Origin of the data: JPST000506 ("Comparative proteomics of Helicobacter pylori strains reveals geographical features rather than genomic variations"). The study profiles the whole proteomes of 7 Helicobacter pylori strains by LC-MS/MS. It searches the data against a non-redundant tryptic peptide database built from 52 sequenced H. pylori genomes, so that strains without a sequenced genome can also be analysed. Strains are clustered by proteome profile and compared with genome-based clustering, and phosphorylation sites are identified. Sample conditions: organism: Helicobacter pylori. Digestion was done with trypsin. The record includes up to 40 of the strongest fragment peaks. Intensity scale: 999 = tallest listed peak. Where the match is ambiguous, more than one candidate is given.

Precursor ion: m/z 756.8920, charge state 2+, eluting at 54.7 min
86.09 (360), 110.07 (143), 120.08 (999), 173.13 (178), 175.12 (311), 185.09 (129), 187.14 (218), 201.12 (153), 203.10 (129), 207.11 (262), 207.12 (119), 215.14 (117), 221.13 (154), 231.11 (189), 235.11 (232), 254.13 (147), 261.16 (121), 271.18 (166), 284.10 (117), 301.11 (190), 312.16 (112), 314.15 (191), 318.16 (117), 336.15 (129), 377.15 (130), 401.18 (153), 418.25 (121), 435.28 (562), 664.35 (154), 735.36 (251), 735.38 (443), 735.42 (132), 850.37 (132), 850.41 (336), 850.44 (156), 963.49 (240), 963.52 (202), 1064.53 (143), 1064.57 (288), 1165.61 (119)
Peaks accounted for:
- 435.28: y3 +FLR
- 664.35: y5 +ND
- 735.38: y6 +A
- 850.41: y7 +D
- 201.12: b2 +LS
- 963.49: b9
- 271.18: y2-NH3
- 418.25: y3-NH3
- 173.13: a2
- 187.14: TI-CO internal
- 203.10: TT internal
- 215.14: TI internal
- 235.11: SF internal
- 261.16: FL internal
- 377.15: NDF internal
Rank 1: LSFTTIDANDFLR
Est. probability: 99%
PTMs: none
Mass error: +4.9 ppm
Explained intensity: 39%
Bonds covered: 6 of 12
Observed mass: 1511.769 Da
Order not shown by the fragments: L1-S2, F3-I6, F11-R13